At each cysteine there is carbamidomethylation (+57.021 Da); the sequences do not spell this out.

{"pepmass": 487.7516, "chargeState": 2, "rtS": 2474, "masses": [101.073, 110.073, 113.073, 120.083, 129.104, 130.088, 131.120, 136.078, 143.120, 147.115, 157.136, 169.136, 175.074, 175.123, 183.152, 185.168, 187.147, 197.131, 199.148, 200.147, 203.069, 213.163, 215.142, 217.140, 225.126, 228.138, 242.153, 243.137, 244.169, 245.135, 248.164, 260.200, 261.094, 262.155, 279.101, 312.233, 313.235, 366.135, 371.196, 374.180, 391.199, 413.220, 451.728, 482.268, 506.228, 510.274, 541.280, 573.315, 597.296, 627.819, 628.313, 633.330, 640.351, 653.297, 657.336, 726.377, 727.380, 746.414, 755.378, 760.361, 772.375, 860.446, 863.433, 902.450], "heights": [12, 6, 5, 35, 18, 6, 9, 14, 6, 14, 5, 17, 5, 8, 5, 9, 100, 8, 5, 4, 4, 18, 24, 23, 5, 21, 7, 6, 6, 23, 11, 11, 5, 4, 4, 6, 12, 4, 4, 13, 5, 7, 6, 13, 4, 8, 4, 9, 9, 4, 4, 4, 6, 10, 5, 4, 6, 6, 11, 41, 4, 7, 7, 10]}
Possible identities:
  TLYDSFTK [99%]
Modified residues: none | Formula: C45H67N9O15 | Theoretical neutral mass: 973.4757 Da | Cleavages seen: 5 of 7 | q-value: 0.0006
Annotated peaks: [(120.08, "imm(F)"), (129.10, "y1-18"), (130.09, "y1-17"), (136.08, "imm(Y)"), (147.12, "y1"), (187.15, "a2"), (197.13, "b2-18"), (215.14, "b2"), (248.16, "y2"), (366.14, "YDS internal"), (482.27, "y4"), (597.30, "y5"), (760.36, "y6")]

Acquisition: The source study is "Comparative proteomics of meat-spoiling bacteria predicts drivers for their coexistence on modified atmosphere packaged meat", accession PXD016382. Conditions of this sample: material: bacterial cells; medium: meat simulation medium; time: exponential growth phase. The protease used was trypsin. Peptides were fragmented with HCD and the spectra were recorded on Q Exactive HF-X.